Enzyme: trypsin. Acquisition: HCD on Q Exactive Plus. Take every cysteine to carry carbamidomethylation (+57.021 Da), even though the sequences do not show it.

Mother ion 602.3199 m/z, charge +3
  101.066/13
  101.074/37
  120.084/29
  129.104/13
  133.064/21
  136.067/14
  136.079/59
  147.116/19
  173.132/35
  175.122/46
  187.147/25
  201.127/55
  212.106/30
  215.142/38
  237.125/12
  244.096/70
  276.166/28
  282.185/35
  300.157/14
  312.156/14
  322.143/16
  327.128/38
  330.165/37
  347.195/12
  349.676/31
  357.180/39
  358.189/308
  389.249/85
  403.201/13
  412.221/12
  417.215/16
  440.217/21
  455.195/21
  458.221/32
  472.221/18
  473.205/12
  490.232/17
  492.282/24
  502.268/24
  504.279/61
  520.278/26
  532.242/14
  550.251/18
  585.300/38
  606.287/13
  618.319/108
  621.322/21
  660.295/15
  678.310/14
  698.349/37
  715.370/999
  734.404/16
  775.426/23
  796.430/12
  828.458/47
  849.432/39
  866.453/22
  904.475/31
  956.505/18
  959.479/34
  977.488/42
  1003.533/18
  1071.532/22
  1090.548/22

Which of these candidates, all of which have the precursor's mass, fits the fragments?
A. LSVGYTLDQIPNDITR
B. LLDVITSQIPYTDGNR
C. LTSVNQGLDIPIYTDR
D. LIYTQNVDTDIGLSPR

Choice A, LSVGYTLDQIPNDITR.

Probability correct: 99%
Fragment assignments: immonium Y = 136.079; a2 = 173.132; y1 = 175.122; b2 = 201.127; y2 = 276.166; b3-18 = 282.185; int. TLD-18 = 312.156; int. PND = 327.128; int. TLD = 330.165; y6-17^2 = 349.676; y6^2 = 358.189; y3 = 389.249; int. TLDQ = 458.221; a5 = 492.282; b5-18 = 502.268; y4 = 504.279; b5 = 520.278; y5 = 618.319; b6 = 621.322; y6-17 = 698.349; y6 = 715.370; b7 = 734.404; y7 = 828.458; b8 = 849.432; y8 = 956.505; b9-18 = 959.479; b9 = 977.488; y9 = 1071.532